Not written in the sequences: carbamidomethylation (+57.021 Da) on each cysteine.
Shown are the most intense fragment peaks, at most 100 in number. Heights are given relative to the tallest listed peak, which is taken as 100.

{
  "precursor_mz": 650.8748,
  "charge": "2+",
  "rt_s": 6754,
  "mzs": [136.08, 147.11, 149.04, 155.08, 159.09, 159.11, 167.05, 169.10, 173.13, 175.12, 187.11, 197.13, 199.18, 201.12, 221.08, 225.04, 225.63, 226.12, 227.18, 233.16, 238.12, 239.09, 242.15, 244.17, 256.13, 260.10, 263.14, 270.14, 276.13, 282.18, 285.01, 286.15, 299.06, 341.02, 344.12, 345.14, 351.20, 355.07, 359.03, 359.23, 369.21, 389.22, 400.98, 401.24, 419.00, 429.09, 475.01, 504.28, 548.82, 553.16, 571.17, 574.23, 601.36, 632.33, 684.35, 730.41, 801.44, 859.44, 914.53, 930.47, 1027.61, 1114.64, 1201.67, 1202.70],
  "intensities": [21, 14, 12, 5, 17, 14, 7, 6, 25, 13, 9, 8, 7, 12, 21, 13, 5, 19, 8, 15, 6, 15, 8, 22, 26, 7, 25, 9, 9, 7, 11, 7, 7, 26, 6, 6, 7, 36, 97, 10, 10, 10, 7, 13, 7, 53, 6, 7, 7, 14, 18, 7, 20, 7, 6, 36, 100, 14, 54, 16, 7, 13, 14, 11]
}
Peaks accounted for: 175.12: y1; 359.23: y3; 601.36: y5; 730.41: y6; 801.44: y7; 914.53: y8; 1027.61: y9; 1114.64: y10; 1201.67: y11; 187.11: b2; 548.82: y10-H2O^2; 169.10: b2-H2O; 256.13: b3-H2O; 369.21: b4-H2O; 159.11: a2; 401.24: int(SSLL)
Interpretation: VSSLLAELEAIR
Probability: 99%
Mods: none
Calculated mass: 1299.7398 Da
Error: -3.7 ppm
Share of listed intensity explained: 33%
Bonds covered: 9 of 11
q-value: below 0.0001
Precursor neutral mass: 1299.735 Da

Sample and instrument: The specimen is from Cricetulus griseus. Proteins were cut into peptides with trypsin. Which instrument and fragmentation? Orbitrap Eclipse and HCD.